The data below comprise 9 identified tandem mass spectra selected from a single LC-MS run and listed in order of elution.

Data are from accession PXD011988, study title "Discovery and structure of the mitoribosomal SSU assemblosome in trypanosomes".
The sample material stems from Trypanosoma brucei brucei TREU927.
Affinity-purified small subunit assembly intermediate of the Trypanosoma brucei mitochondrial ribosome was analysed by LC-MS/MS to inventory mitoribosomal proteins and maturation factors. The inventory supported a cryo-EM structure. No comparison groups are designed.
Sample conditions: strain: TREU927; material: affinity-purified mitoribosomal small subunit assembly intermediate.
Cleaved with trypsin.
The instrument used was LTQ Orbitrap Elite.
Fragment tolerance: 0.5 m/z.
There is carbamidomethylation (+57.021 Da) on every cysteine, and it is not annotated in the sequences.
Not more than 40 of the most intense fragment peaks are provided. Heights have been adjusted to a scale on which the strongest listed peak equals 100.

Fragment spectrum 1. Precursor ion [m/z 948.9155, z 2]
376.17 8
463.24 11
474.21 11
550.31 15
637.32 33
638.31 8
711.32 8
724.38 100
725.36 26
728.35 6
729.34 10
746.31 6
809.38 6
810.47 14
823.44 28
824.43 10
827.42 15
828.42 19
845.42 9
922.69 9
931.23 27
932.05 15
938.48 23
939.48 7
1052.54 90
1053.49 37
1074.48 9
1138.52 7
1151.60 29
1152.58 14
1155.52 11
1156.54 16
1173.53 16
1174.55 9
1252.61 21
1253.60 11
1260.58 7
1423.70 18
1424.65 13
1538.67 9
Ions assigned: {"376.17": "y_4+", "463.24": "y_5+", "474.21": "b_5+", "550.31": "y_6+", "637.32": "y_7+", "638.31": "y_7+ iso1", "724.38": "y_8+", "725.36": "y_8+ iso1", "728.35": "b_8-H2O+", "729.34": "b_8-NH3+", "746.31": "b_8+", "810.47": "y_17-H2O++", "823.44": "y_9+", "824.43": "y_9+ iso1", "827.42": "b_9-H2O+", "828.42": "b_9-NH3+", "845.42": "b_9+", "938.48": "y_10+", "939.48": "y_10+ iso1", "1052.54": "y_11+", "1053.49": "y_11+ iso1", "1074.48": "b_11+", "1151.60": "y_12+", "1152.58": "y_12+ iso1", "1155.52": "b_12-H2O+", "1156.54": "b_12-NH3+", "1173.53": "b_12+", "1174.55": "b_12+ iso1", "1252.61": "y_13+", "1253.60": "y_13+ iso1", "1260.58": "b_13+", "1423.70": "y_15+", "1424.65": "y_15+ iso1", "1538.67": "y_16+"}
Best match: SGDVDGNTVNDVSSSSGGSR (firm)
Matched intensity: 90%; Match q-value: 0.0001

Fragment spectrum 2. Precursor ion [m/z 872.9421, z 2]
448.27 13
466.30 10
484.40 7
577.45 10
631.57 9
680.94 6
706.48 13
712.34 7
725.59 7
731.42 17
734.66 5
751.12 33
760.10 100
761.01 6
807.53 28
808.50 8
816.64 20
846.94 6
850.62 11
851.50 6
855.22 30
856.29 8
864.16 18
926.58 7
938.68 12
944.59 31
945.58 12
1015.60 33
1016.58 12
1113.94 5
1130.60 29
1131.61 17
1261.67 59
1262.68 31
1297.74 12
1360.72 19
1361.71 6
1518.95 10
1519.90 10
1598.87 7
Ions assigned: {"448.27": "y_4+", "466.30": "b_5-H2O+", "484.40": "b_5+", "577.45": "y_5+", "631.57": "y_11++", "680.94": "y_12++", "706.48": "y_6+", "712.34": "b_7-H2O+", "731.42": "y_13++", "751.12": "y_14-H2O++", "760.10": "y_14++", "807.53": "y_7+", "808.50": "y_7+ iso1", "816.64": "y_15++", "864.16": "p-H2O++", "926.58": "y_8-H2O+", "938.68": "b_9+", "944.59": "y_8+", "945.58": "y_8+ iso1", "1015.60": "y_9+", "1016.58": "y_9+ iso1", "1130.60": "y_10+", "1131.61": "y_10+ iso1", "1261.67": "y_11+", "1262.68": "y_11+ iso1", "1297.74": "b_12+", "1360.72": "y_12+", "1361.71": "y_12+ iso1", "1518.95": "y_14+", "1519.90": "y_14+ iso1", "1598.87": "b_15+"}
Best match: LIGTVMDAHTEETSIK (firm)
Matched intensity: 88%; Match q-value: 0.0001

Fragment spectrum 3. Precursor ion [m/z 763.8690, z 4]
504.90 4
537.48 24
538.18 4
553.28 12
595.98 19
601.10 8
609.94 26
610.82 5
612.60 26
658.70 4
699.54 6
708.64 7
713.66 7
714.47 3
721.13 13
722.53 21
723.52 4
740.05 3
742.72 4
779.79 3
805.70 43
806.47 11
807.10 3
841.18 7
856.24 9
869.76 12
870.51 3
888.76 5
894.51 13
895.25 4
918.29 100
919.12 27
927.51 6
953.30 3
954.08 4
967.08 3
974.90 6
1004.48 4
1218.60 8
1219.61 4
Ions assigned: {"537.48": "y_14+++", "553.28": "b_10++", "609.94": "b_11++", "612.60": "y_17+++", "722.53": "b_14++", "805.70": "y_14++", "841.18": "y_15++", "869.76": "y_16++", "870.51": "y_7+", "894.51": "y_24+++", "918.29": "y_17++", "1218.60": "b_11+ or b_23++"}
Best match: GDTVDNDHHNLPGAPPPGMFLRPAHSFR (good)
Matched intensity: 62%; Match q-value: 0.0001

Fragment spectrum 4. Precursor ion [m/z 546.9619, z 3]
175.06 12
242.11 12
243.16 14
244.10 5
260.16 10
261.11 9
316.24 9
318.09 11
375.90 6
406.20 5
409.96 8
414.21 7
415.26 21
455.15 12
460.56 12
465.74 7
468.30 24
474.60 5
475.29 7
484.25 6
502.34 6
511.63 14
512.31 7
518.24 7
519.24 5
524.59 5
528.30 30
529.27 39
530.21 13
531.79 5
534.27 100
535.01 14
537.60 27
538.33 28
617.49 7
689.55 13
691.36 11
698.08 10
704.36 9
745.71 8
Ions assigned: {"242.11": "b_2+", "406.20": "y_4+", "465.74": "b_8-H2O++", "468.30": "y_9++", "511.63": "y_10++", "691.36": "y_7+", "704.36": "b_6+"}
Best match: LKEVFSPFGEVTSAK (good)
Matched intensity: 15%; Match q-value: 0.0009

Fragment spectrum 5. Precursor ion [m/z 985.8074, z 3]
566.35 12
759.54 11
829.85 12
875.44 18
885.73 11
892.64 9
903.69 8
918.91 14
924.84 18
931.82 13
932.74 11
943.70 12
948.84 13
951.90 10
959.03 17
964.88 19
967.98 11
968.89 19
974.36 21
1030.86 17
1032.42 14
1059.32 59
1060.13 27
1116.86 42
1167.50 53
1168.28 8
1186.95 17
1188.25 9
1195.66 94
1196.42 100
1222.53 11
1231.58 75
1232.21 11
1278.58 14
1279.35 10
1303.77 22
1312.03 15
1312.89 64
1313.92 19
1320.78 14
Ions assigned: {"566.35": "b_5+", "829.85": "y_15++", "943.70": "y_17++", "1030.86": "y_19++", "1059.32": "y_20++", "1116.86": "y_21++", "1167.50": "y_22++ or b_12-NH3+", "1195.66": "y_23++", "1231.58": "y_24++", "1303.77": "y_25-H2O++", "1312.89": "y_25++"}
Best match: LAM[+15.9949]YAGTDGSSNLTGSVSEDLNRPNIEK (good)
Matched intensity: 48%; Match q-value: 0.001

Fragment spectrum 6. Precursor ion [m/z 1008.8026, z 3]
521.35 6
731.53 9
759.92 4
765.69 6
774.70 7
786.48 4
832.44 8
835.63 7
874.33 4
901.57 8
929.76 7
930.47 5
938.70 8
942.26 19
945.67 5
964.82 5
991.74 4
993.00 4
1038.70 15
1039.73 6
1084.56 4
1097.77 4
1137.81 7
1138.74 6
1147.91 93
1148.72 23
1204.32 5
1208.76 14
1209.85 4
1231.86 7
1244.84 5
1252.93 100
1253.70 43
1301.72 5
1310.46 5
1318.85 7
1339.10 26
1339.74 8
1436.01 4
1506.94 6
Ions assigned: {"521.35": "b_5+", "731.53": "b_7+", "835.63": "y_21+++", "938.70": "y_15++", "1147.91": "y_19++", "1204.32": "y_20++", "1252.93": "y_21++", "1310.46": "y_22++", "1339.10": "y_23++"}
Best match: SNFGDPLPSSFAQEPYFEEEIEAHRK (good)
Matched intensity: 50%; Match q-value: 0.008

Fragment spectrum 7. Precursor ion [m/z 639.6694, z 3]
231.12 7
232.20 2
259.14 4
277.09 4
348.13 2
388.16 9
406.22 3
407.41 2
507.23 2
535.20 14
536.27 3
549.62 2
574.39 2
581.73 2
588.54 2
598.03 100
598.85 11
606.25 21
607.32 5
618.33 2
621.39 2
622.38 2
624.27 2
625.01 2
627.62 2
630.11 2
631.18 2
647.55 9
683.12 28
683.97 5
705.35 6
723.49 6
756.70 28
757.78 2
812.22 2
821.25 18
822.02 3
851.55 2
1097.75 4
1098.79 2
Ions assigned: {"259.14": "b_2-H2O+", "277.09": "b_2+", "388.16": "b_3-H2O+", "406.22": "b_3+", "535.20": "b_4-H2O+", "536.27": "b_4-H2O+ iso1", "549.62": "y_9++", "574.39": "y_4+", "598.03": "y_10++", "606.25": "b_5-H2O+", "607.32": "b_5-H2O+ iso1", "624.27": "b_5+", "647.55": "y_11++", "683.12": "y_12++", "705.35": "b_6-H2O+", "723.49": "b_6+", "756.70": "y_13++", "821.25": "y_14++", "1097.75": "y_9+", "1098.79": "y_9+ iso1"}
Best match: EFEFAVPPIVTLFHDR (good)
Matched intensity: 83%; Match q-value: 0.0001

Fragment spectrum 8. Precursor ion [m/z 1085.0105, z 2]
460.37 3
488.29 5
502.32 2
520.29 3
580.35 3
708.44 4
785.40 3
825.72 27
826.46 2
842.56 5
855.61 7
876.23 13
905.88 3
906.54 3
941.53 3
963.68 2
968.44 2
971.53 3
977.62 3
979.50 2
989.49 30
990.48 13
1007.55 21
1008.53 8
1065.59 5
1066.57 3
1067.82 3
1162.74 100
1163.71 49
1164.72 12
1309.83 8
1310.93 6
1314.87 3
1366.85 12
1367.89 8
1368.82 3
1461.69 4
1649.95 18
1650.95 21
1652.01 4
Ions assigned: {"502.32": "b_5-H2O+", "520.29": "b_5+", "580.35": "y_4+", "708.44": "y_5+", "785.40": "b_7-H2O+", "825.72": "y_13++", "842.56": "b_8-H2O+", "855.61": "y_6+", "876.23": "y_14++", "941.53": "y_15++", "979.50": "a_9+", "989.49": "b_9-H2O+", "990.48": "b_9-H2O+ iso1", "1007.55": "b_9+", "1008.53": "b_9+ iso1", "1065.59": "y_8+", "1066.57": "y_8+ iso1", "1162.74": "y_9+", "1163.71": "y_9+ iso1", "1309.83": "y_10+", "1310.93": "y_10+ iso1", "1314.87": "b_12+", "1366.85": "y_11+", "1367.89": "y_11+ iso1", "1461.69": "b_13+", "1649.95": "y_13+", "1650.95": "y_13+ iso1"}
Best match: SEAMTPWGFPPLFQFEER (firm)
Matched intensity: 89%; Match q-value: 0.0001

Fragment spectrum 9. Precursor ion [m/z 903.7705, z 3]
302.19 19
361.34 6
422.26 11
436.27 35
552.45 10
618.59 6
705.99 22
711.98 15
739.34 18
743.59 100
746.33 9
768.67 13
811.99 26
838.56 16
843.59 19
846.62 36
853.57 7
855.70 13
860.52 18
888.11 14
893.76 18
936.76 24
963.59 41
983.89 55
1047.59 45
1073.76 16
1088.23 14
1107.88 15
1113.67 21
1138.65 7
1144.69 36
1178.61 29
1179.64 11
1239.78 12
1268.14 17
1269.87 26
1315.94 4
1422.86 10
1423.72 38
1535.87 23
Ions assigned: {"436.27": "y_3+", "711.98": "b_13++", "743.59": "y_6+", "768.67": "b_14++", "811.99": "b_15++", "846.62": "b_16-H2O++", "853.57": "y_7-H2O+", "855.70": "b_16++", "983.89": "b_18++", "1178.61": "b_11+", "1179.64": "b_11+ iso1", "1268.14": "b_23++", "1269.87": "y_11-H2O+", "1422.86": "b_13+", "1535.87": "b_14+"}
Best match: [-17.0265]-QLGMDHALEEALMLSSEQPPLNFR (good)
Matched intensity: 48%; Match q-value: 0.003